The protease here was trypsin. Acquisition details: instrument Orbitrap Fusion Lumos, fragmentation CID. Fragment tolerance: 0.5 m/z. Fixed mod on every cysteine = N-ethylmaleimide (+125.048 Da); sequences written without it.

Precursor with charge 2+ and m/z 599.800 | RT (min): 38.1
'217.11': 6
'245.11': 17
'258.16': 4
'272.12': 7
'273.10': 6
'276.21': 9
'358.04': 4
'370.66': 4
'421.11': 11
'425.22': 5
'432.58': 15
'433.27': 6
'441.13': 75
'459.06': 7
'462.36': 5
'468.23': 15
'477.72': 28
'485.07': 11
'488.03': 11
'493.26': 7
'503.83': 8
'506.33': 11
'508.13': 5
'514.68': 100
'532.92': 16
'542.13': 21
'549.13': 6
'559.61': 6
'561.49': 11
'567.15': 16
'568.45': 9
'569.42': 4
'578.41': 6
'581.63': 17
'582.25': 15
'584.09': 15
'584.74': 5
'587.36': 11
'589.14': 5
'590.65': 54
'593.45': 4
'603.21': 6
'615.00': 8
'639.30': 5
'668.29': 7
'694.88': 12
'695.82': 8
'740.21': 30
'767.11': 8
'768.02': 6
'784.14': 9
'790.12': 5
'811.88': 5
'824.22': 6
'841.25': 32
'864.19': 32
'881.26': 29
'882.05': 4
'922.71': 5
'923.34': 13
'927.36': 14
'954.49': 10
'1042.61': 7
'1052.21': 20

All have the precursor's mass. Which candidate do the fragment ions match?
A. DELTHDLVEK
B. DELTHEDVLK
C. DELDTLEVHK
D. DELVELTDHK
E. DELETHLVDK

A, peptide DELTHDLVEK. How many b and y ions match? 17 for A, 12 for B, 8 for C, 8 for D and 8 for E.

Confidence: almost certain, 99%
Peak labels:
217.11 a2
245.11 b2
276.21 y2
370.66 y6++
421.11 y7++
441.13 b4-H2O
459.06 b4
477.72 y8++
488.03 y4
542.13 y9++
590.65 precursor-H2O++
603.21 y5
740.21 y6
841.25 y7
923.34 b8
954.49 y8
1052.21 b9